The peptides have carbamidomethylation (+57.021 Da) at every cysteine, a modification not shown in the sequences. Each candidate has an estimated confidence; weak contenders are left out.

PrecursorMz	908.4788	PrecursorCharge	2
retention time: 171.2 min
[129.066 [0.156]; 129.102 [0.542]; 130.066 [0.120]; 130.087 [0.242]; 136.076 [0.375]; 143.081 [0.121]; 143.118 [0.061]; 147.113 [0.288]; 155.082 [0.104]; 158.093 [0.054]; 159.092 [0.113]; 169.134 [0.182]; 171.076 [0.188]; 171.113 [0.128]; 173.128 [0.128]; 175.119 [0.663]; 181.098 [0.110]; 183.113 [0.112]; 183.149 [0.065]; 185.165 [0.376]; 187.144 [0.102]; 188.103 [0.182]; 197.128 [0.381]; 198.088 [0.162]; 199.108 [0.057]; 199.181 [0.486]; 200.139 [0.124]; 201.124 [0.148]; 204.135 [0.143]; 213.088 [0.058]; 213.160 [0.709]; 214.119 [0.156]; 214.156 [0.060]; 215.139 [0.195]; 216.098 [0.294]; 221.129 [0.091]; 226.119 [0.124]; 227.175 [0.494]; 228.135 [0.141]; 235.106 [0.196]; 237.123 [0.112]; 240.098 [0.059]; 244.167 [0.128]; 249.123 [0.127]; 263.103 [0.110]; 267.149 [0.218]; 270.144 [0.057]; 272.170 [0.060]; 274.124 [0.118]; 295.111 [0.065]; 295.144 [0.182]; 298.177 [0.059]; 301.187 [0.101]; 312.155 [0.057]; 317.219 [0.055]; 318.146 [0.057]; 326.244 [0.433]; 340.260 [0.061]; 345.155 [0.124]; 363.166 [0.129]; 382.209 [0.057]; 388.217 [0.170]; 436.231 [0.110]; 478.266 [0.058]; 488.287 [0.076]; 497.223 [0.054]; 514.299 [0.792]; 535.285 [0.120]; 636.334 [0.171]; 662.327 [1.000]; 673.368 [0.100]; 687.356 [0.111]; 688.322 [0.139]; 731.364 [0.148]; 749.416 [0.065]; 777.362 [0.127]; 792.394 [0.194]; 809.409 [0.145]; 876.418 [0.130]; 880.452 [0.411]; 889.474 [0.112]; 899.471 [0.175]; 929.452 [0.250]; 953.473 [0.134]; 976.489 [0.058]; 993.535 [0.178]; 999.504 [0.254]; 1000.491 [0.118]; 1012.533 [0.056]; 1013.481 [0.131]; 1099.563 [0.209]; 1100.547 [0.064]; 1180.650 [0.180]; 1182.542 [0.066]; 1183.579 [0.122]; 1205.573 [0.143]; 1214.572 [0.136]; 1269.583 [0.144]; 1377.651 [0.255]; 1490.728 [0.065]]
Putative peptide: VLLIYDGIHYDPLER (confidence 0.90)
Modified residues: none
Precursor mass error: -7.5 ppm
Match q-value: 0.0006
From protein: Ubiquitin thioesterase OTU (YOD1, H0YS37)
Location: 215-229
Neutral mass: 1814.943 Da
Annotated peaks:
y1: 175.119
y4: 514.299
y6: 792.394
y7: 929.452
y9: 1099.563
y10: 1214.572
y11: 1377.651
y12: 1490.728
b2: 213.160
b3: 326.244
y1-NH3: 158.093
a2: 185.165
prec-H2O^2: 899.471
internal LLI: 340.260
immonium Y: 136.076

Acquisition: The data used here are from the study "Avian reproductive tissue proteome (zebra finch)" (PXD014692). Taxonomy: Taeniopygia guttata. Conditions of this sample: run type: fraction series; extract: RIPA buffer protein extract, SDS-PAGE in-gel tryptic digest. Enzyme used for proteolysis: trypsin. Peptides were fragmented with HCD and the spectra were recorded on Q Exactive.